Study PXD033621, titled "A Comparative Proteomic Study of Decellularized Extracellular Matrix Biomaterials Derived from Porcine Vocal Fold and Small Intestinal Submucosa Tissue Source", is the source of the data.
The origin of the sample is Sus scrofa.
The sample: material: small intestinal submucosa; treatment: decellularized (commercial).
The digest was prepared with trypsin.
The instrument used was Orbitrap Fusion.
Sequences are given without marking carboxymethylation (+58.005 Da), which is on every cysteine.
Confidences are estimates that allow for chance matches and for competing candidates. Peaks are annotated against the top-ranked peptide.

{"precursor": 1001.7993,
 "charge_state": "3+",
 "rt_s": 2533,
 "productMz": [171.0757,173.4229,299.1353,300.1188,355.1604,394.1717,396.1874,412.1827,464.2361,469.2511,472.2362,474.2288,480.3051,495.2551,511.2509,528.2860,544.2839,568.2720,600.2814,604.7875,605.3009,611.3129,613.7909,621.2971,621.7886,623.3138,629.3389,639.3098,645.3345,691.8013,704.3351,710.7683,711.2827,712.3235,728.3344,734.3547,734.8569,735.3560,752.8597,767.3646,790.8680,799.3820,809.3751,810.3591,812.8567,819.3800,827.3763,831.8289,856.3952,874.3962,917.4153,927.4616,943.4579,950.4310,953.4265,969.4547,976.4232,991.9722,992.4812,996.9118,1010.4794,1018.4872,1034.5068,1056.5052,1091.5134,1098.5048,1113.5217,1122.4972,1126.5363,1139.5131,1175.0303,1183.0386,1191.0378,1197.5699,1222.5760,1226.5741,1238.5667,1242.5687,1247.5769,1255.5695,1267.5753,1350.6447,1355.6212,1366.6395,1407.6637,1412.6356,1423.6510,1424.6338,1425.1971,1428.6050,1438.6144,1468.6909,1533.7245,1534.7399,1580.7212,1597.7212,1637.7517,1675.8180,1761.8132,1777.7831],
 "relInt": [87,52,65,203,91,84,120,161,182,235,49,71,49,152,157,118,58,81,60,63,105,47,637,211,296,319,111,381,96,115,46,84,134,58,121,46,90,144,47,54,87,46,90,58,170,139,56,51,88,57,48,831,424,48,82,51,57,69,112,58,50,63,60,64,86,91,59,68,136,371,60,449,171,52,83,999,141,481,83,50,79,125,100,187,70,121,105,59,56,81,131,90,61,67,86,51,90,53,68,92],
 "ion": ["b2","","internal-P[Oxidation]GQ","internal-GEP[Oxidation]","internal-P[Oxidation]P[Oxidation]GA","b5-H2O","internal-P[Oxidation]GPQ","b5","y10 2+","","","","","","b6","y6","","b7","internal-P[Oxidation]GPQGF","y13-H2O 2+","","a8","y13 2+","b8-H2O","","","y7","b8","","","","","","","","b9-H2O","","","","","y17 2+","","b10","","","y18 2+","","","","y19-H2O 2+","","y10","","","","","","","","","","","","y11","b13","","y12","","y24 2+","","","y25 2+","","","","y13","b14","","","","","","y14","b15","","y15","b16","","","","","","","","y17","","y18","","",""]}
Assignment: GP[Oxidation]P[Oxidation]GAVGAP[Oxidation]GPQGFQGPAGEP[Oxidation]GEP[Oxidation]GQTGPAGAR, probability 60%; else GP[Oxidation]P[Oxidation]GAVGAP[Oxidation]GPQGFQGPAGEP[Oxidation]GEPGQTGP[Oxidation]AGAR, probability 10%
Positional isomers that this scan does not fully resolve.